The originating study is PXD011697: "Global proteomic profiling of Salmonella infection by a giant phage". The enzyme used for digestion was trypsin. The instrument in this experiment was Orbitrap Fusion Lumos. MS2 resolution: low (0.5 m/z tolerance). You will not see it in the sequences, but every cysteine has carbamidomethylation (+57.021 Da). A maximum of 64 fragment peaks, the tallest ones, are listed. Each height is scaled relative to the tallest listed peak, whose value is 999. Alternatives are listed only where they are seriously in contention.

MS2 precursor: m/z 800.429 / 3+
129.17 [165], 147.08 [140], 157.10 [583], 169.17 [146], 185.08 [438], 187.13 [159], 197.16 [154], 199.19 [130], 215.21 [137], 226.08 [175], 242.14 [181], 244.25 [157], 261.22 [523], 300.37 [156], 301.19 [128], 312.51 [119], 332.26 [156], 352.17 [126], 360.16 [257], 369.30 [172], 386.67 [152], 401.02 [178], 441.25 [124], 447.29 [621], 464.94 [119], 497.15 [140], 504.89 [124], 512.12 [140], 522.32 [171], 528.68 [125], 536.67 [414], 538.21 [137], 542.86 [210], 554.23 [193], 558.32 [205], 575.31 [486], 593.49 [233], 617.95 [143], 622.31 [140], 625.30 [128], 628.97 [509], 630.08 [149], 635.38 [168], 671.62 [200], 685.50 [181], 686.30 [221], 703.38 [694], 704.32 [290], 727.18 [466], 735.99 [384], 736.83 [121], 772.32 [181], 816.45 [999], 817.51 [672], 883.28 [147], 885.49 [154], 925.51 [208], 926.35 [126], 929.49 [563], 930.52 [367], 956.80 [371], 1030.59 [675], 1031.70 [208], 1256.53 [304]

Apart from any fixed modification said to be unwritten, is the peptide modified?
Yes. Modification list: oxidation on M3.

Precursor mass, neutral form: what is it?
2398.265 Da, which is the difference m/z − 1.00728 multiplied by 3.

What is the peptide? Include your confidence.
- ALM[Oxidation]GFVHLAQGDITILQQSVNK (near certain)

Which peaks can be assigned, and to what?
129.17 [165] y1-H2O, 147.08 [140] y1, 157.10 [583] a2, 169.17 [146] ?, 185.08 [438] b2, 187.13 [159] ?, 197.16 [154] ?, 199.19 [130] ?, 215.21 [137] ?, 226.08 [175] ?, 242.14 [181] ?, 244.25 [157] ?, 261.22 [523] y2, 300.37 [156] ?, 301.19 [128] ?, 312.51 [119] ?, 332.26 [156] b3, 352.17 [126] y6 2+, 360.16 [257] y3, 369.30 [172] ?, 386.67 [152] b7 2+, 401.02 [178] ?, 441.25 [124] ?, 447.29 [621] y4, 464.94 [119] ?, 497.15 [140] ?, 504.89 [124] ?, 512.12 [140] ?, 522.32 [171] ?, 528.68 [125] ?, 536.67 [414] ?, 538.21 [137] ?, 542.86 [210] b10 2+, 554.23 [193] ?, 558.32 [205] y5-NH3, 575.31 [486] y5, 593.49 [233] ?, 617.95 [143] ?, 622.31 [140] y17 3+, 625.30 [128] ?, 628.97 [509] b12 2+, 630.08 [149] ?, 635.38 [168] b6, 671.62 [200] ?, 685.50 [181] b13 2+, 686.30 [221] y6-NH3, 703.38 [694] y6, 704.32 [290] y6 iso1, 727.18 [466] ?, 735.99 [384] b14 2+, 736.83 [121] ?, 772.32 [181] b7, 816.45 [999] y7, 817.51 [672] y7 iso1, 883.28 [147] y16 2+, 885.49 [154] b8, 925.51 [208] ?, 926.35 [126] ?, 929.49 [563] y8, 930.52 [367] y8 iso1, 956.80 [371] ?, 1030.59 [675] y9, 1031.70 [208] y9 iso1, 1256.53 [304] b12

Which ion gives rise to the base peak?
The ion observed at m/z 816.45 is y7. It represents the last 7 residues (LQQSVNK), charge 1+.

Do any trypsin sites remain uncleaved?
Missed cleavages: none.

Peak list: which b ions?
b2, b3, b6, b7, b8, b10, b12, b13 and b14.